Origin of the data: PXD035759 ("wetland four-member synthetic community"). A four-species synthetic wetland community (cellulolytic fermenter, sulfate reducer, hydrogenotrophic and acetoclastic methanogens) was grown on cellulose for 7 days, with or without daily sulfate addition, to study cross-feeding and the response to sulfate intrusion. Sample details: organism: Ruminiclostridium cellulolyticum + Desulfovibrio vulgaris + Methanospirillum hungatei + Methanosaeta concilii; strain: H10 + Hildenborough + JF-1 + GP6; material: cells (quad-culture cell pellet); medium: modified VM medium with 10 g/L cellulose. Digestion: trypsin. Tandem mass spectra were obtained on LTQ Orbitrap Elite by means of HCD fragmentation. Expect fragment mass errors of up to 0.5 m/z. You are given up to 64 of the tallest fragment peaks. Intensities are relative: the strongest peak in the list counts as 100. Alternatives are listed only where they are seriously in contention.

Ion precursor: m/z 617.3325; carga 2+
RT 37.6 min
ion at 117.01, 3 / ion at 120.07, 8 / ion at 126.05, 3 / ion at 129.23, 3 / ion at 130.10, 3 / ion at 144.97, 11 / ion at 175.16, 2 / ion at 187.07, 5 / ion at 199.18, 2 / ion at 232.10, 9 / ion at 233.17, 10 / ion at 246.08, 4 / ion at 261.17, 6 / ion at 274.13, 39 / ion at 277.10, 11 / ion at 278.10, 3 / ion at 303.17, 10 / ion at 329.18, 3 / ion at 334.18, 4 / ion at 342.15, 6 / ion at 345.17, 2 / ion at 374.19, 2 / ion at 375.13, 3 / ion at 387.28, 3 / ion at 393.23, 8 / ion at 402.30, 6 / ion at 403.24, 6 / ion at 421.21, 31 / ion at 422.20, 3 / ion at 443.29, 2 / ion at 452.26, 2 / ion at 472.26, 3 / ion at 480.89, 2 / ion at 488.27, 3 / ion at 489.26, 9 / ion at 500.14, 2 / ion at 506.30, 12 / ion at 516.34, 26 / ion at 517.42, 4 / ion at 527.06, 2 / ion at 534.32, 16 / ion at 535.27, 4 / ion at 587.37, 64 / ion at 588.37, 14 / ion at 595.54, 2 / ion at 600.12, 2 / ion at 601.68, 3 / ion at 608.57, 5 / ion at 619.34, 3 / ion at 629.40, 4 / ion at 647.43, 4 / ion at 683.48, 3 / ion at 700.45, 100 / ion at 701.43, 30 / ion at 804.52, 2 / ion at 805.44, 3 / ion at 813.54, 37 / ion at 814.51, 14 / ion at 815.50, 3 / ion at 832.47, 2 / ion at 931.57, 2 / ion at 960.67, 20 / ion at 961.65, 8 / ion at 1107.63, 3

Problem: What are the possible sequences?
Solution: SGEFILANVAGR [secure, 99%]

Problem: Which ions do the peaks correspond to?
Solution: y1 at 175.16 | y2 at 232.10 | y3 at 303.17 | y4 at 402.30 | y5 at 516.34 | y6 at 587.37 | y7 at 700.45 | y8 at 813.54 | y9 at 960.67 | y9(2+) at 480.89 | b2 at 144.97 | b3 at 274.13 | b4 at 421.21 | b5 at 534.32 | b6 at 647.43 | b8 at 832.47 | b9 at 931.57 | y7-NH3 at 683.48 | b6-H2O at 629.40 | a2 at 117.01 | a3 at 246.08 | a4 at 393.23 | a5 at 506.30 | a6 at 619.34 | immonium F at 120.07 | b4 iso1 at 422.20 | y5 iso1 at 517.42 | b5 iso1 at 535.27 | y6 iso1 at 588.37 | y7 iso1 at 701.43 | y8 iso1 at 814.51 | y9 iso1 at 961.65